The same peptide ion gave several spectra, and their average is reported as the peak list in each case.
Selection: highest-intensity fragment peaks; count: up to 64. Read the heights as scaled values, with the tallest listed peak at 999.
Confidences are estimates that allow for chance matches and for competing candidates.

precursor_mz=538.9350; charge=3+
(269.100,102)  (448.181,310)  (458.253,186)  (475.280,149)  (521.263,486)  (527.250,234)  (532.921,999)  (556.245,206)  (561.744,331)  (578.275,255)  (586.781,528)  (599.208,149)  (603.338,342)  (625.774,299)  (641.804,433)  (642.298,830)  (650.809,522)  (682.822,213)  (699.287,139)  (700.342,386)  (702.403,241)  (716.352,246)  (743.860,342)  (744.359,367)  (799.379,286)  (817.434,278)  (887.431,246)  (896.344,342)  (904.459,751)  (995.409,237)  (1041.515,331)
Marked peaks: 475.280 = y4, 603.338 = y5, 702.403 = y6, 817.434 = y7, 904.459 = y8, 1041.515 = y9, 521.263 = y9^2, 586.781 = y10^2, 650.809 = y11^2, 700.342 = y12^2, 743.860 = y13^2, 458.253 = y4-NH3, 887.431 = y8-NH3, 641.804 = y11-H2O^2, 642.298 = y11-NH3^2, 556.245 = b5-H2O, 896.344 = b8-NH3, 448.181 = b8-H2O^2, 995.409 = b9-NH3, 561.744 = b10-H2O^2, 625.774 = b11-H2O^2, 532.921 = precursor-H2O^3, 269.100 = int. MH, 744.359 = y13^2 isotope
Sequence: QSVQMHSDVQQISK
Confidence: near certain
Modified residues: none
Calculated monoisotopic mass: 1613.7832 Da
Share of listed intensity explained: 86%
Order not shown by the fragments: Q11-K14

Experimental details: Sampled organism(s): Zea mays. The technique used to fragment the peptides was CID.